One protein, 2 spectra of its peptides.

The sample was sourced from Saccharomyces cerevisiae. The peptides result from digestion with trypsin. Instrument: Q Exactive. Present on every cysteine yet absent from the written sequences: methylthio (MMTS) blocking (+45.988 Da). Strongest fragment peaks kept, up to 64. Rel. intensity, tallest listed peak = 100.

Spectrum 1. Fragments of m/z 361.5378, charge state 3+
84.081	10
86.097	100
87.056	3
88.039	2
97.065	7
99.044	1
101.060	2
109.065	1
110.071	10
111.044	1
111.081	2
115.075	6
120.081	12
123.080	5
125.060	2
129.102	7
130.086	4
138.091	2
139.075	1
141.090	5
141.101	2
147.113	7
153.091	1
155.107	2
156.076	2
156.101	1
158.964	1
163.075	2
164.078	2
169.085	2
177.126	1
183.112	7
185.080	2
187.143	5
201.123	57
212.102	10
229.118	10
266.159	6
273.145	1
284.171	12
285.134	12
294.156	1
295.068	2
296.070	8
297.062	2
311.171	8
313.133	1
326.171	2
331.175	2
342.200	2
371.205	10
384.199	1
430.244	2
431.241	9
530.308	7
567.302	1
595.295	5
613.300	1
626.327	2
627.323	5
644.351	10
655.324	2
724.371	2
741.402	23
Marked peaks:
- 147.113: y1
- 284.171: y2
- 431.241: y3
- 530.308: y4
- 644.351: y5
- 741.402: y6
- 371.205: y6^2
- 229.118: b2
- 342.200: b3
- 129.102: y1-H2O
- 130.086: y1-NH3
- 266.159: y2-H2O
- 627.323: y5-NH3
- 724.371: y6-NH3
- 201.123: a2
- 212.102: int PN
- 285.134: int FH
- 311.171: int PNV
- 326.171: int DLP
- 595.295: int PNVFH
- 84.081: K-NH3 immonium
- 86.097: L/I immonium
- 87.056: N immonium
- 88.039: D immonium
- 110.071: H immonium
- 120.081: F immonium
Match: LDLPNVFHK (0.99)

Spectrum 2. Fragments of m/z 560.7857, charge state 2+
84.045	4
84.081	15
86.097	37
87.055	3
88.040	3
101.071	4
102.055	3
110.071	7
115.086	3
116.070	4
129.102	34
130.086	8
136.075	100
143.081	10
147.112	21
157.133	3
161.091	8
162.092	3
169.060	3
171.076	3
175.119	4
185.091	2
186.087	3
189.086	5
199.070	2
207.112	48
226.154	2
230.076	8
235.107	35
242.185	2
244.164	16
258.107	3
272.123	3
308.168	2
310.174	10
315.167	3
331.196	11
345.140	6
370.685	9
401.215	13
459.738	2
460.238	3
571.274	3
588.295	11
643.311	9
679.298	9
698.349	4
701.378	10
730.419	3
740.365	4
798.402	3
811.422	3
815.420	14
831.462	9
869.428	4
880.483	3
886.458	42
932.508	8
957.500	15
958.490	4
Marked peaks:
- 147.112: y1
- 244.164: y2
- 331.196: y3
- 460.238: y4
- 588.295: y5
- 701.378: y6
- 815.420: y7
- 886.458: y8
- 957.500: y9
- 235.107: b2
- 129.102: y1-H2O
- 130.086: y1-NH3
- 226.154: y2-H2O
- 571.274: y5-NH3
- 798.402: y7-NH3
- 869.428: y8-NH3
- 643.311: b6-H2O
- 207.112: a2
- 115.086: int AA-CO
- 143.081: int AA
- 185.091: int SP
- 186.087: int AN
- 258.107: int QE
- 345.140: int QES
- 84.045: E-H2O immonium
- 84.081: K-NH3 immonium
- 86.097: L/I immonium
- 87.055: N immonium
- 101.071: Q immonium
- 102.055: E immonium
- 136.075: Y immonium
Match: YAANLQESPK (0.99)
Probable second peptide in the scan: STTTGHLIYK, charge 2, m/z 560.80; its peaks: b2 189.086, y2 310.174, y6 730.419, b8 811.422, y7 831.462, y8 932.508

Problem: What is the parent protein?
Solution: Chitin synthase 2 (CHS2, P14180).

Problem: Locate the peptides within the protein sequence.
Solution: YAANLQESPK (93-102), LDLPNVFHK (953-961).

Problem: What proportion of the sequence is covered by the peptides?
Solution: Sequence coverage: 19/963 residues, 2%.